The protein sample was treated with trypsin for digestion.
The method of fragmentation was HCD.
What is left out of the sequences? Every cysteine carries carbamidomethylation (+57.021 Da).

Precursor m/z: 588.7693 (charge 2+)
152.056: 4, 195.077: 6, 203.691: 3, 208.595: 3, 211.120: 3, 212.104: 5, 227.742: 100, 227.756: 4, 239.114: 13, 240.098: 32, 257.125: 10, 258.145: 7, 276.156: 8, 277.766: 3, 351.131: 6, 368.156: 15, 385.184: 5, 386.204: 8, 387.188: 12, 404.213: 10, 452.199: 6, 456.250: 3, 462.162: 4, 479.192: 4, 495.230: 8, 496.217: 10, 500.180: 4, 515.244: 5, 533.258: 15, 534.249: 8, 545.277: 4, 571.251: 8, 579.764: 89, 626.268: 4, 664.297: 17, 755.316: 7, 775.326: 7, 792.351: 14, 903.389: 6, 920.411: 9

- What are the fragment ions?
  276.156: y(2) +EK
404.213: y(3) +Q
533.258: y(4) +E
664.297: y(5) +M
792.351: y(6) +Q
920.411: y(7) +Q
257.125: b(2) +QQ
385.184: b(3) +Q
258.145: y(2)-H2O
386.204: y(3)-H2O
387.188: y(3)-NH3
515.244: y(4)-H2O
775.326: y(6)-NH3
903.389: y(7)-NH3
452.199: y(7)-NH3^2
239.114: b(2)-H2O
240.098: b(2)-NH3
368.156: b(3)-NH3
495.230: b(4)-H2O
496.217: b(4)-NH3
626.268: b(5)-H2O
755.316: b(6)-H2O
579.764: precursor-H2O^2

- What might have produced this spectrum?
    QQQQMEQEK, probability 99%